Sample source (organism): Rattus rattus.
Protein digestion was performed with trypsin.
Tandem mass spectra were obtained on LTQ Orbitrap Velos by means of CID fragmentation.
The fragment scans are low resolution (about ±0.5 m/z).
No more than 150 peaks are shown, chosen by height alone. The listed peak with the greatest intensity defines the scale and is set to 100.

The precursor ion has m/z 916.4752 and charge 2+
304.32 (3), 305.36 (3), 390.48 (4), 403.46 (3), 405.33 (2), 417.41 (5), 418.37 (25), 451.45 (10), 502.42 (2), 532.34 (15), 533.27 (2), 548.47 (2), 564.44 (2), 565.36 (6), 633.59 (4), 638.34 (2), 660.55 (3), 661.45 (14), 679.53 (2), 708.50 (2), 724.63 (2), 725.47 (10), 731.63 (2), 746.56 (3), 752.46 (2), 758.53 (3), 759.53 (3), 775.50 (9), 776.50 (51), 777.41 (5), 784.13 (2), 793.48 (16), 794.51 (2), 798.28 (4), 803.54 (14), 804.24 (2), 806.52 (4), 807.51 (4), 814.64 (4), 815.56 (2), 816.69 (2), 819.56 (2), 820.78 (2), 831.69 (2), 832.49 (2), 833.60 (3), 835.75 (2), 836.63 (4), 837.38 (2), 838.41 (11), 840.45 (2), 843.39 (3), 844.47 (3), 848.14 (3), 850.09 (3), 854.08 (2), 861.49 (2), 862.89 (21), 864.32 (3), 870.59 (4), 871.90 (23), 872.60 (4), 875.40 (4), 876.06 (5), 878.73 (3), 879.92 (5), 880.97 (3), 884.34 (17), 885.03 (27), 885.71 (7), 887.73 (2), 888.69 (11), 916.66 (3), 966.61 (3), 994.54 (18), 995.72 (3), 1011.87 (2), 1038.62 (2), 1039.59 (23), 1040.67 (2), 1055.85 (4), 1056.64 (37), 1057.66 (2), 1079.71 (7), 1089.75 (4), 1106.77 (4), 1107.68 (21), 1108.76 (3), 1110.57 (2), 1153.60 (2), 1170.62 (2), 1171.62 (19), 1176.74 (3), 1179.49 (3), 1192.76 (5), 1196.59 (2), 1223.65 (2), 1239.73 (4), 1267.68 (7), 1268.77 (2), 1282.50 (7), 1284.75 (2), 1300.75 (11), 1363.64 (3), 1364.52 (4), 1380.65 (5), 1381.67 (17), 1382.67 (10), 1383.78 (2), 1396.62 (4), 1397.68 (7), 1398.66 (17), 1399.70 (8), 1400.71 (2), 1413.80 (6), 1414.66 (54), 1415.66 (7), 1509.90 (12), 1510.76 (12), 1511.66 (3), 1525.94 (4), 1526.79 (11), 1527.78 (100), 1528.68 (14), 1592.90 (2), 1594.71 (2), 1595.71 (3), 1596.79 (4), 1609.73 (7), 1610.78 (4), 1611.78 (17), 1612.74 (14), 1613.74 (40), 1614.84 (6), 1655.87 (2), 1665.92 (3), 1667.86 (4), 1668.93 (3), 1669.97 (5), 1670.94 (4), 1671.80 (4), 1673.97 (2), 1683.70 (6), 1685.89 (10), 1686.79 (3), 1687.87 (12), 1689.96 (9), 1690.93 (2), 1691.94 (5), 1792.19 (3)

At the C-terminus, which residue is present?
Lysine, symbol K.

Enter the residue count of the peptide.
9 amino acid residues.

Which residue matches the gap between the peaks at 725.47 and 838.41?
The gap comes to 112.94. The residue that fits is leucine or isoleucine (L/I), residue mass 113.08.

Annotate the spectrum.
y1 = 451.45, y2 = 565.36, y3 = 725.47, y4 = 838.41, y5 = 1056.64, y6 = 1171.62, y7 = 1300.75, y8 = 1414.66, b1 = 418.37, b2 = 532.34, b3 = 661.45, b4 = 776.50, b5 = 994.54, b6 = 1107.68, b7 = 1267.68, b8 = 1381.67, y5-H2O = 1038.62, y5-NH3 = 1039.59, y6-H2O = 1153.60, y8-NH3 = 1397.68, b4-H2O = 758.53, b4-NH3 = 759.53, b8-H2O = 1363.64, b2 isotope = 533.27, b4 isotope = 777.41, b5 isotope = 995.72, y5-NH3 isotope = 1040.67, y5 isotope = 1057.66, b6 isotope = 1108.76, b7 isotope = 1268.77, b8 isotope = 1382.67, y8 isotope = 1415.66

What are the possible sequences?
[+304.2054]-INEDW[+31.9898]LC[+57.0215]NK[+304.2054] - 90%